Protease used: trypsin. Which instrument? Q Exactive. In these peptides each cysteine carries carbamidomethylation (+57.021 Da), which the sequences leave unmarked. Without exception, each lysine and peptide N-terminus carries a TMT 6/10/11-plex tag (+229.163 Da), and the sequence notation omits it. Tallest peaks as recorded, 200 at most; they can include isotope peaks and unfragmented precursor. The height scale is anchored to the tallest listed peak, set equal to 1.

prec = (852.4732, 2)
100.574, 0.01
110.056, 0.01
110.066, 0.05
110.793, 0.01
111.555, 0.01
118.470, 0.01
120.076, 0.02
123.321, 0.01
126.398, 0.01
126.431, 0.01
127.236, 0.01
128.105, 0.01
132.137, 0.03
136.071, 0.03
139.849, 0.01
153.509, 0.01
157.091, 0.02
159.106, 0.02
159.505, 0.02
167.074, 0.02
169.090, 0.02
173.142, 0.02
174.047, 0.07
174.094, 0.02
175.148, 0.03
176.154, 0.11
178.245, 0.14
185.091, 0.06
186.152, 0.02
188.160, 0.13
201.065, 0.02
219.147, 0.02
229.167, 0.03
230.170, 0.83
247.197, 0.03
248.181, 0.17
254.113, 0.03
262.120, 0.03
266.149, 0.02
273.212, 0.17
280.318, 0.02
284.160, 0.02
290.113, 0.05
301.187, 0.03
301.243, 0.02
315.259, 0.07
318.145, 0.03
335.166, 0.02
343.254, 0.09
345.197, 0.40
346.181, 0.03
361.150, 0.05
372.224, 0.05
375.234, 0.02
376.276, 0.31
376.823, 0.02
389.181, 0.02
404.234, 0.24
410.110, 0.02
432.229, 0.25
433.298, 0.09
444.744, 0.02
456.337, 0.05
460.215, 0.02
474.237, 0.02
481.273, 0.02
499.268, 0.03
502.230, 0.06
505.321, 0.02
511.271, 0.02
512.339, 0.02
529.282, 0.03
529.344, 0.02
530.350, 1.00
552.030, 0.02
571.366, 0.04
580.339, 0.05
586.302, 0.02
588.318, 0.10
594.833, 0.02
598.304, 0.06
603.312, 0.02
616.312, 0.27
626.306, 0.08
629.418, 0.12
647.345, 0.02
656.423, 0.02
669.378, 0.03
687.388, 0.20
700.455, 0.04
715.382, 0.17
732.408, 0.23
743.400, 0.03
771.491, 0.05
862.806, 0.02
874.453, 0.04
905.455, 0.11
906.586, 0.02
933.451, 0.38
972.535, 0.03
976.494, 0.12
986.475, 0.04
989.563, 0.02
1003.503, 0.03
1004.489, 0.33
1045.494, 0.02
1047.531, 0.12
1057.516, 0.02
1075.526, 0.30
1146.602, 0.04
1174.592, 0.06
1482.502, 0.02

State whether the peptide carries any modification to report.
Yes; dioxidation on W6.

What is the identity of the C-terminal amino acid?
K, lysine.

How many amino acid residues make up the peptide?
Its length is 12 residues.

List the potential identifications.
DSPSVW(+31.99)AAVPGK (prob. 0.90)

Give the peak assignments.
185.09 int. SP, 230.17 cleaved tag, 262.12 int. W(+31.99)A-CO, 266.15 int. PSV-H2O, 284.16 int. PSV, 290.11 int. W(+31.99)A, 318.15 int. VW(+31.99), 345.20 b1, 361.15 int. W(+31.99)AA, 376.28 y1, 389.18 int. VW(+31.99)A, 404.23 a2, 432.23 b2, 433.30 y2, 502.23 int. PSVW(+31.99), 511.27 b3-H2O, 512.34 y3-H2O, 529.28 b3, 530.35 y3, 588.32 a4, 598.30 b4-H2O, 616.31 b4, 629.42 y4, 687.39 a5, 700.46 y5, 715.38 b5, 771.49 y6, 905.46 a6, 933.45 b6, 972.54 y7-NH3, 976.49 a7, 986.48 b7-H2O, 989.56 y7, 1004.49 b7, 1047.53 a8, 1057.52 b8-H2O, 1075.53 b8, 1146.60 a9, 1174.59 b9

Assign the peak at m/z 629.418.
The ion at m/z 629.418 is y4, corresponding to the last 4 residues (VPGK), charge 1+.

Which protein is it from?
Profilin-1 (PFN1, P07737), residues 27 to 38.

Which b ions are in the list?
b1, b2, b3, b4, b5, b6, b7, b8 and b9.

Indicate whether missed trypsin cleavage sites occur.
The peptide contains none.